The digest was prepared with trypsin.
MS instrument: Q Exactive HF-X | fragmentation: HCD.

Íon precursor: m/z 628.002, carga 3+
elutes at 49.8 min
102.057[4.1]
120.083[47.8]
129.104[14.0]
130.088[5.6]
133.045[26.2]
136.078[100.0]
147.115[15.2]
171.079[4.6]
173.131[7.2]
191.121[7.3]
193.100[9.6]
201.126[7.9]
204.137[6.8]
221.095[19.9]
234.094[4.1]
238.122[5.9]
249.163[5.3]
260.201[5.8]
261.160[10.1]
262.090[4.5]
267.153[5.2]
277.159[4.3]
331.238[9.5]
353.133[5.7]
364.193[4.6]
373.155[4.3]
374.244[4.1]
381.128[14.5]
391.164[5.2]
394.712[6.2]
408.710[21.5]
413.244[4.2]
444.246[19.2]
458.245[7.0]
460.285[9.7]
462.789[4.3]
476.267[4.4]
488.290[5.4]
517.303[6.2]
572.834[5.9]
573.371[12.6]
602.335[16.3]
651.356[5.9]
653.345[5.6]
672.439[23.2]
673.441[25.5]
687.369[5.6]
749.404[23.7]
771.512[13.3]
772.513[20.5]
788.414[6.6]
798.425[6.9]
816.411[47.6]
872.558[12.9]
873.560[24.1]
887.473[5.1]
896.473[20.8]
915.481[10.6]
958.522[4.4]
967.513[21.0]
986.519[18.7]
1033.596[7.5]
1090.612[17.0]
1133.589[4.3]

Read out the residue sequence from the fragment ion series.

The precursor sits at m/z 628.002 with charge 3+, so the neutral mass is 1880.984 Da.

y ions in order from the C-terminus, measured from water plus a proton (19.018):
y1 147.115: +128.097 = K
y2 261.160: +114.045 = N
y3 374.244: +113.084 = L/I
y4 488.290: +114.046 = N
y5 602.335: +114.045 = N
y6 749.404: +147.069 = F
y7 896.473: +147.069 = F
y8 967.513: +71.040 = A
Going from the last y ion to the whole peptide (MH+): 914.48 = an open gap

b ladder, starting at 1.007 for a proton, read from the N-terminus:
b2 221.095: +220.088 = a gap that fits G + Y (order open)
b4 476.267: +255.172 = a gap that fits R + V (order open)
b6 687.369: +211.102 = a gap that fits N + P (order open)
b7 816.411: +129.042 = E
b8 915.481: +99.070 = V
b9 986.519: +71.038 = A
b10 1133.589: +147.070 = F

Reading, N- to C-terminus: [220.088 Da][255.172 Da][211.102 Da]EVAFFNNLNK (unresolved stretches are given as masses). Each L may be isoleucine.

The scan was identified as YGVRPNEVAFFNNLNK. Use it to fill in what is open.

220.088: YG, 220.085 by calculation
255.172: VR, 255.170 by calculation
211.102: PN, 211.096 by calculation
Whole peptide: calculated 1880.953 Da, measured 1880.984.

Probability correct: 0.99
Marked peaks:
immonium Y	136.078
immonium F	120.083
b7	816.411
y6	749.404
b7^2	408.710
y8	967.513
y7	896.473
b2	221.095
b9	986.519
y5	602.335
y1	147.115
y1-H2O	129.104
b8	915.481
y2	261.160
a2	193.100
b8^2	458.245
a7	788.414
y1-NH3	130.088
b6	687.369
y4	488.290
a9	958.522
b4	476.267
b10	1133.589
y3	374.244
immonium E	102.057